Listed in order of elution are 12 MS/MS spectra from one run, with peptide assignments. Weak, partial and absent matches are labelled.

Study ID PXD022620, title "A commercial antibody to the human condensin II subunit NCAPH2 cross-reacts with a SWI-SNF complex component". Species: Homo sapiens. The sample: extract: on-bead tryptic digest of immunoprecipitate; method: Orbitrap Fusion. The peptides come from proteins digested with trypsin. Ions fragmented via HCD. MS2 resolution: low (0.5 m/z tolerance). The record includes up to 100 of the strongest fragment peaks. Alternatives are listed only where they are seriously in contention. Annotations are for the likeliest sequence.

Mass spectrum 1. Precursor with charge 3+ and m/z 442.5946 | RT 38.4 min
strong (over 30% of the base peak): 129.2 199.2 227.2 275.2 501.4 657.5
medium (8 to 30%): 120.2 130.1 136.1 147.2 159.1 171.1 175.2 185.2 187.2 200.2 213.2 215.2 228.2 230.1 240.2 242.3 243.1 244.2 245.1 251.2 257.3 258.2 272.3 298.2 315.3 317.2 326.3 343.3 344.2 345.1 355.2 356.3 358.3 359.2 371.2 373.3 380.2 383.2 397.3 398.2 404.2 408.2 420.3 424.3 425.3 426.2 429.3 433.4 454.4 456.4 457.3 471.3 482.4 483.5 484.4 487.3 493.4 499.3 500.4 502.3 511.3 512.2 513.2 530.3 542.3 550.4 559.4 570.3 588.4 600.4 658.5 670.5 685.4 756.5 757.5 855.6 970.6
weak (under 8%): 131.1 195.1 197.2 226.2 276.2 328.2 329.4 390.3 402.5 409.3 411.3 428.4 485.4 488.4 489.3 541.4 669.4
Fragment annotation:
y1-18 129.2
y1 147.2
a2 199.2
b2 227.2
y2-18 257.3
y2-17 258.2
y2 275.2
a3 328.2
y3 404.2
y8^2 428.4
b4 471.3
y4 501.4
y4 iso1 502.3
y10-18^2 541.4
y10^2 550.4
b5 570.3
y5 600.4
y6 657.5
y6 iso1 658.5
b6 669.4
y7 756.5
y7 iso1 757.5
y8 855.6
y9 970.6
Sequence: ILEDVVGVPEKK
ID confidence: 0.99
Formula: C60H104N14O19; From protein: Targeting protein for Xklp2 (TPX2, Q9ULW0); Protein positions: 466-477; Measured neutral mass: 1324.762 Da; Order not shown by the fragments: none

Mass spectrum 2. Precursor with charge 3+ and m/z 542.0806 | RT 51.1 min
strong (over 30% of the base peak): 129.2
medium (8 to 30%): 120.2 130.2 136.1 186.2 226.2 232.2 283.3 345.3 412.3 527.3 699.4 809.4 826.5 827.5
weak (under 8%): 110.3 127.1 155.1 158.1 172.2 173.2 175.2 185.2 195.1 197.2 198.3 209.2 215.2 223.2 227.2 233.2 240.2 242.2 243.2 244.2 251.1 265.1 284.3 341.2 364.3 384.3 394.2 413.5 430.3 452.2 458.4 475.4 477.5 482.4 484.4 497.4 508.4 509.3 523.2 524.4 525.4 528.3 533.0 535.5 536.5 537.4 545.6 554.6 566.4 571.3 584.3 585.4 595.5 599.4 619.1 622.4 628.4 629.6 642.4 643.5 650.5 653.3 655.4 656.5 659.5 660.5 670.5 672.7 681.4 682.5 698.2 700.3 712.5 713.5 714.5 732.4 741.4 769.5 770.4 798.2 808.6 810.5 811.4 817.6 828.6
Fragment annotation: none made
Sequence: no reliable match
Measured neutral mass: 1623.220 Da

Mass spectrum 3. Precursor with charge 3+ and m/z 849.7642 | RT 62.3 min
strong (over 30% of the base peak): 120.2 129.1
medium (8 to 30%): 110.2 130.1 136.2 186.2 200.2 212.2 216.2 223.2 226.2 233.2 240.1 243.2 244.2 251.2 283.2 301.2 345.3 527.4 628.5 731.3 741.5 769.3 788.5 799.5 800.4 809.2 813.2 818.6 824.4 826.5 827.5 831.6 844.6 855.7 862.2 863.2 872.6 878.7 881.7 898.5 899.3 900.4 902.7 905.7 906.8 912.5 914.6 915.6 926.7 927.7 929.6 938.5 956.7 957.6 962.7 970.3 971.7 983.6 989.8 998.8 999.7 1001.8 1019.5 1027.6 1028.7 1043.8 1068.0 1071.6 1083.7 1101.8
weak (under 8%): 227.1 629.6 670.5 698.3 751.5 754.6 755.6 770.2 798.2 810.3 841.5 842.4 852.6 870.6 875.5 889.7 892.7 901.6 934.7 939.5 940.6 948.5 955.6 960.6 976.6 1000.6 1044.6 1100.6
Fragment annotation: none made
Sequence: no reliable match
Measured neutral mass: 2546.271 Da

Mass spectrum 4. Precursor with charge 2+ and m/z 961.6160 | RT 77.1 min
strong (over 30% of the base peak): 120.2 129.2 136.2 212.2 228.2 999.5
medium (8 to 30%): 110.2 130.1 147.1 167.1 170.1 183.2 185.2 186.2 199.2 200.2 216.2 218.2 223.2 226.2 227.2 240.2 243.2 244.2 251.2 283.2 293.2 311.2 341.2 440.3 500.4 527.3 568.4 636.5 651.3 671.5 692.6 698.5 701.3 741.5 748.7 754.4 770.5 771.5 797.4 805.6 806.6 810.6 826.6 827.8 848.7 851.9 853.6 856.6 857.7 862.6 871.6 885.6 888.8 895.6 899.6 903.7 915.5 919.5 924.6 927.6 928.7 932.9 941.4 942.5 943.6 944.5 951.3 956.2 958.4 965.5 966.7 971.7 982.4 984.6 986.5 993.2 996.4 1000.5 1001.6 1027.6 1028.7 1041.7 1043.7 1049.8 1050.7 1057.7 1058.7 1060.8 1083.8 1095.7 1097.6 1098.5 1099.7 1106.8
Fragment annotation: none made
Sequence: not identified
Measured neutral mass: 1921.217 Da

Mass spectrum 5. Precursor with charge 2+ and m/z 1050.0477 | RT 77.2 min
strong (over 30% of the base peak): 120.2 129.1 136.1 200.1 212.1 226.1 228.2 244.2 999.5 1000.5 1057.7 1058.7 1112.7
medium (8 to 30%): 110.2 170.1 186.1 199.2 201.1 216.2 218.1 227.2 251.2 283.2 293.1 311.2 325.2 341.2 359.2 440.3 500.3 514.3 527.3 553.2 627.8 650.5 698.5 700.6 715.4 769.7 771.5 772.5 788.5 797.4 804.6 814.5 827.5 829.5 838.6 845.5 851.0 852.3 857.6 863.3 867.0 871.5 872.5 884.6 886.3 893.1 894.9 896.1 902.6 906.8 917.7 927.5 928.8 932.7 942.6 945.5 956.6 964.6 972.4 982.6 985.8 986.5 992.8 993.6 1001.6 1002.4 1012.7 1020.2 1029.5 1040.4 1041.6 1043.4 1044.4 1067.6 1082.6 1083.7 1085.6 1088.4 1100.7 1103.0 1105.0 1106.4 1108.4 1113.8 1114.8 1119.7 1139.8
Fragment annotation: none made
Sequence: no peptide assigned
Measured neutral mass: 2098.081 Da

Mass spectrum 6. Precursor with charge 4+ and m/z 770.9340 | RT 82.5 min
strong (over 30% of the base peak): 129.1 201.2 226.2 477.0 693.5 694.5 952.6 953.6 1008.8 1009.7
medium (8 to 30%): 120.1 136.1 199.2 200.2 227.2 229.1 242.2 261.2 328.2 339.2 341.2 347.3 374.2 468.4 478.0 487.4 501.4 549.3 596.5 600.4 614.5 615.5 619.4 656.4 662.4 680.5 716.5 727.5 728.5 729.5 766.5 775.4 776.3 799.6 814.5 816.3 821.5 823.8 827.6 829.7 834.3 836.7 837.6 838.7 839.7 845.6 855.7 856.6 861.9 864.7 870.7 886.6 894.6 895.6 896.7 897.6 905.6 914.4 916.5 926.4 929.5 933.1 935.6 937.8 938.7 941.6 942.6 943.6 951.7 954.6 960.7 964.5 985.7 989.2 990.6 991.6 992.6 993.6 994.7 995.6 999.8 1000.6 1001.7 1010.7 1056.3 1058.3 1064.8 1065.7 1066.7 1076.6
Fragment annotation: none made
Sequence: none found
Measured neutral mass: 3079.707 Da

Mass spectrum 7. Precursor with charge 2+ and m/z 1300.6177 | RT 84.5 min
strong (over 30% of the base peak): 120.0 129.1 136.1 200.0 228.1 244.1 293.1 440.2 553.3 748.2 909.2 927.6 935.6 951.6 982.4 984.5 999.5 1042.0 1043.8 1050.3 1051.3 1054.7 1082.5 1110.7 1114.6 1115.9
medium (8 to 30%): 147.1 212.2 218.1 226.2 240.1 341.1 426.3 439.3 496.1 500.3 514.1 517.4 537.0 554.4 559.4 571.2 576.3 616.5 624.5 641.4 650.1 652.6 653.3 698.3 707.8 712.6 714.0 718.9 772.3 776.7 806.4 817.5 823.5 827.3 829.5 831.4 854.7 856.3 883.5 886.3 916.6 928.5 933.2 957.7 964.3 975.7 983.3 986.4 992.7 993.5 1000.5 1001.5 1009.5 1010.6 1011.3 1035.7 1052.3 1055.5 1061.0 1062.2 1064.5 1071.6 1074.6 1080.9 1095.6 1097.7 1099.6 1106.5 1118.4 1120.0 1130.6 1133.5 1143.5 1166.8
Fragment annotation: none made
Sequence: none found
Measured neutral mass: 2599.221 Da

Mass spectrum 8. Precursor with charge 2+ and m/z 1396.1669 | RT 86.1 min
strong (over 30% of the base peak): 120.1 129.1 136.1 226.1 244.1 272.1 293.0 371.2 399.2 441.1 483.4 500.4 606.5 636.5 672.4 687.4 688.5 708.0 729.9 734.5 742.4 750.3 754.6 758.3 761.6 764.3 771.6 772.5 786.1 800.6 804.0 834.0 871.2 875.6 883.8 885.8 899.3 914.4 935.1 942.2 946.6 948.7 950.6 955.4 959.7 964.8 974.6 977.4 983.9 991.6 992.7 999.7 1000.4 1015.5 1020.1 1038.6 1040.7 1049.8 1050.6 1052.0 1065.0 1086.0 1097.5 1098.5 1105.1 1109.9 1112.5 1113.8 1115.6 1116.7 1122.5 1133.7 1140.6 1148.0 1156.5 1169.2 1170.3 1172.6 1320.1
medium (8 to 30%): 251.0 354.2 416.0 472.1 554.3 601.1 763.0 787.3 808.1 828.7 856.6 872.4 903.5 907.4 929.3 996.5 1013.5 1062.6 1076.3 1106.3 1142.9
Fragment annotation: none made
Sequence: unidentified
Measured neutral mass: 2790.319 Da

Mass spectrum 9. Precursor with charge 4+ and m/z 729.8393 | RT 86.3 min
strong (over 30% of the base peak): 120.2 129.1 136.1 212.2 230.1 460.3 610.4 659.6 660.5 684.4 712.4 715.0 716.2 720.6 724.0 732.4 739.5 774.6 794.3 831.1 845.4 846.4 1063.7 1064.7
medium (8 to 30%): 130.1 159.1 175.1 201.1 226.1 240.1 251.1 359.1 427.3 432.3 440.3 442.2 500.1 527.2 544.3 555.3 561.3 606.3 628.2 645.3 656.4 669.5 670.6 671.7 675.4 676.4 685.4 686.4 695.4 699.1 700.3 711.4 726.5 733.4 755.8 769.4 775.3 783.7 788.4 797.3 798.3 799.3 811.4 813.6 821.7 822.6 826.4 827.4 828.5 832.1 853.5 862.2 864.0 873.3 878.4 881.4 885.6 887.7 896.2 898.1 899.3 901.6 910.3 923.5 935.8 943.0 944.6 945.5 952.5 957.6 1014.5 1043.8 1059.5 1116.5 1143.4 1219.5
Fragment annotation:
b2 159.1
y1 175.1
b3-18 212.2
b3 230.1
b4 359.1
b5-18 442.2
b5 460.3
y4 544.3
y11^2 or b7-18 610.4
y5 645.3
y13^2 724.0
y6 732.4
y6 iso1 733.4
y14^2 774.6
y7-18 827.4
y15^2 831.1
y7 845.4
y7 iso1 846.4
y16^2 887.7
y8 944.6
y8 iso1 945.5
b10 1014.5
y9 1059.5
y10 1116.5
b11 1143.4
y11 1219.5
Sequence: ASAETPAEEQELLTQVCGDVLSTCEHR
ID confidence: 0.90
From protein: Condensin-2 complex subunit D3 (NCAPD3, P42695); Protein positions: 808-834; Measured neutral mass: 2915.328 Da

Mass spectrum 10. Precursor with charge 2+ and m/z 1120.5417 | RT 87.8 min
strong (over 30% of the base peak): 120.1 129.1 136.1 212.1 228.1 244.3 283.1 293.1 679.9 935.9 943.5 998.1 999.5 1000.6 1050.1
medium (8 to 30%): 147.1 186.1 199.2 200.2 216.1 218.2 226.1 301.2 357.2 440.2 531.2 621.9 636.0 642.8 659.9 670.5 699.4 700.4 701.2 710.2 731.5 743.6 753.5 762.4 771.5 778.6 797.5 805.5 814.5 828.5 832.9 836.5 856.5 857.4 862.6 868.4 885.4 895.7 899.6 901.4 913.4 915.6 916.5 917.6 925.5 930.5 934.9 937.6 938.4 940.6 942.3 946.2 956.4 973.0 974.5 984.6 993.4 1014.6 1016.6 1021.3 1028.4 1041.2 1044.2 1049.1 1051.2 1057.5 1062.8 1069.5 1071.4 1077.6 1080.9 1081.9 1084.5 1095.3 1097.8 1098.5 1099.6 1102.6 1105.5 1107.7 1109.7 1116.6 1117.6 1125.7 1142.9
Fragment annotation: none made
Sequence: unknown
Measured neutral mass: 2239.069 Da

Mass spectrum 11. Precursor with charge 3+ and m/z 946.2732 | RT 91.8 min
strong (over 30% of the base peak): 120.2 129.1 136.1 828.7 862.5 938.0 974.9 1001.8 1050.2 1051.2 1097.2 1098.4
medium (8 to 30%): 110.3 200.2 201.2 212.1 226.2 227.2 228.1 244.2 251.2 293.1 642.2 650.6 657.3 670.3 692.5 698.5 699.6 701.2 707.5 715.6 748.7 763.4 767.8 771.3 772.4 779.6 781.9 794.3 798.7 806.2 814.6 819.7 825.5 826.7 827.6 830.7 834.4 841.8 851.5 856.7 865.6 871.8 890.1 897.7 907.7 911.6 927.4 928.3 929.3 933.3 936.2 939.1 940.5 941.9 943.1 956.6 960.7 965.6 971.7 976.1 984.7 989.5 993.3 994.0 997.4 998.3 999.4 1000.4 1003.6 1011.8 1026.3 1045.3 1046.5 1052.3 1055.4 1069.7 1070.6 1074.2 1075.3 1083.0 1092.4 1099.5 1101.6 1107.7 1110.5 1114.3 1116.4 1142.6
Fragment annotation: none made
Sequence: no confident match
Measured neutral mass: 2835.798 Da

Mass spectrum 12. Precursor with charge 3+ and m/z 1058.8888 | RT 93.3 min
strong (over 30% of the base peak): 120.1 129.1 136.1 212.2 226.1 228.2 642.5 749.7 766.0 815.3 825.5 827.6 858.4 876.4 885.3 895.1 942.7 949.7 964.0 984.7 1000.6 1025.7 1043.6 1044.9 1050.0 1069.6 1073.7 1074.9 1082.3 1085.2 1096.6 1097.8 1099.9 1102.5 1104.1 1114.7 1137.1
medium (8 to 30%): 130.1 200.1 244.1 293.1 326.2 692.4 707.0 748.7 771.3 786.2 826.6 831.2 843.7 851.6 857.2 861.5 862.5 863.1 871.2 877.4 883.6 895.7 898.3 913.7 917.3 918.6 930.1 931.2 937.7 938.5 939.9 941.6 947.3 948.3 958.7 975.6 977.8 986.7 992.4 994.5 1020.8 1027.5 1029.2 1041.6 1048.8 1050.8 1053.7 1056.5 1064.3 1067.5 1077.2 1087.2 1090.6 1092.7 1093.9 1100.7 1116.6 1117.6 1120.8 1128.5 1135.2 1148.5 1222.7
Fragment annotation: none made
Sequence: unassigned
Measured neutral mass: 3173.645 Da